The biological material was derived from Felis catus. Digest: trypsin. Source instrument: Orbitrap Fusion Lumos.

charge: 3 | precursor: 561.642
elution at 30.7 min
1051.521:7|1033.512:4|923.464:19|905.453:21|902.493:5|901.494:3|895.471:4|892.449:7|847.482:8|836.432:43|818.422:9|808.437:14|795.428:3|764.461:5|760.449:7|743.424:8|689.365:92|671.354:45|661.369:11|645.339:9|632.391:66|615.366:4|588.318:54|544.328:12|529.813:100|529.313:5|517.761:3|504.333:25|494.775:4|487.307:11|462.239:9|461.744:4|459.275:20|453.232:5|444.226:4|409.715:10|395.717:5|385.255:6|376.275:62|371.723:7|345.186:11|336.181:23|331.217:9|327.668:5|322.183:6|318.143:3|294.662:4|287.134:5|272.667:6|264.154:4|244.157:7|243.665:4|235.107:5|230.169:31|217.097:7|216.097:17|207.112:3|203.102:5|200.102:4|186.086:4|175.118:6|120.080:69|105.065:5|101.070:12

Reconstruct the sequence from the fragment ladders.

For precursor m/z 561.642 and charge 3+: neutral mass 1681.904 Da.

Here is the y series, read from the C-terminus and starting from water plus a proton (19.018):
y1 376.275: +357.257 = K(+229.16)
y2 504.333: +128.058 = Q
y 632.391: +128.058 = possibly Q, or A + G
y 760.449: +128.058 = Q
y 847.482: +87.033 = S
Beyond the last y ion, up to the whole peptide (MH+): 835.43 = residues left unassigned

Start at 1.007 (a proton) and follow the b series from the N-terminus:
b1 331.217: +330.210 = T with the terminal +229.16
b2 459.275: +128.058 = Q
b3 588.318: +129.043 = E
b4 689.365: +101.047 = T
b5 836.432: +147.067 = F
b6 923.464: +87.032 = S
b7 1051.521: +128.057 = Q

Partial sequence: [TMT6plex]-TQETFSQ[gap 128.058]QK[TMT6plex].

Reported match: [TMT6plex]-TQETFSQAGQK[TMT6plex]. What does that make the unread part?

Gap 128.058 -> AG (128.059)
The peptide's calculated mass is 1681.904 Da.

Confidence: 99%
Fragment ions: y1 at 376.275; y2 at 504.333; y4 at 632.391; y5 at 760.449; y6 at 847.482; b1 at 331.217; b2 at 459.275; b3 at 588.318; b4 at 689.365; b5 at 836.432; b6 at 923.464; b7 at 1051.521; y2-NH3 at 487.307; y2-NH3²⁺ at 244.157; y3-NH3 at 544.328; y3-NH3²⁺ at 272.667; y4-NH3 at 615.366; y5-NH3 at 743.424; b4-H2O at 671.354; b5-H2O at 818.422; b6-H2O at 905.453; b7-H2O at 1033.512; a4 at 661.369; a5 at 808.437; a6 at 895.471; internal GQ at 186.086; internal QA at 200.102; internal FS-CO at 207.112; internal SQ at 216.097; internal FS-H2O at 217.097; internal FS at 235.107; internal SQA at 287.134; Q immonium at 101.070; F immonium at 120.080; intact tag at 230.169